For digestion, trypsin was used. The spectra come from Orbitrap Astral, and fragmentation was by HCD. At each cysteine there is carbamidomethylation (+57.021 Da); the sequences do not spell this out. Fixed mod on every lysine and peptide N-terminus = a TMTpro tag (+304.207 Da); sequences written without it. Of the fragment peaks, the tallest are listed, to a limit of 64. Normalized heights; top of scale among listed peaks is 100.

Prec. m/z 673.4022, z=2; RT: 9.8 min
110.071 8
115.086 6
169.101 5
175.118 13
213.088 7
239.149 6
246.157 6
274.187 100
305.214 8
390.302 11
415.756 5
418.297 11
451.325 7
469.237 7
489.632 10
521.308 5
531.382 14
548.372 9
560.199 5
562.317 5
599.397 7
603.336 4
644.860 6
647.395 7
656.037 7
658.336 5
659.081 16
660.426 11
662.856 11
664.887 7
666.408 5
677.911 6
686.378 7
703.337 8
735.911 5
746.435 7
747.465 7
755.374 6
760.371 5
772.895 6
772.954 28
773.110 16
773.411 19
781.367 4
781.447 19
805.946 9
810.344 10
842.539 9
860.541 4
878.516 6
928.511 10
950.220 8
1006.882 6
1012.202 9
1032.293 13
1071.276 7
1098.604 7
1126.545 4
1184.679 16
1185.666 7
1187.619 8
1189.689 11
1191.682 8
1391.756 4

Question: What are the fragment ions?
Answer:
175.118	y1
274.187	y2
305.214	tag ion
390.302	a1
418.297	b1
469.237	y4-NH3
531.382	b2
660.426	b3
664.887	parent-NH3++
686.378	y6
747.465	b4
842.539	b5-H2O
860.541	b5
928.511	y8

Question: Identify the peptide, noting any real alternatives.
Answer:
#1 LLESLPDVR (99%)

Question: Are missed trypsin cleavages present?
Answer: Zero missed sites.

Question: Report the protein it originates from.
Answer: Tyrosine-protein kinase Mer (MERTK, Q12866), residues 857 to 865.

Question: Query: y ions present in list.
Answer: y1, y2, y6 and y8.

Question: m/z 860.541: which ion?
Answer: For m/z 860.541, the assignment is b5: the first 5 residues (LLESL), charge 1+.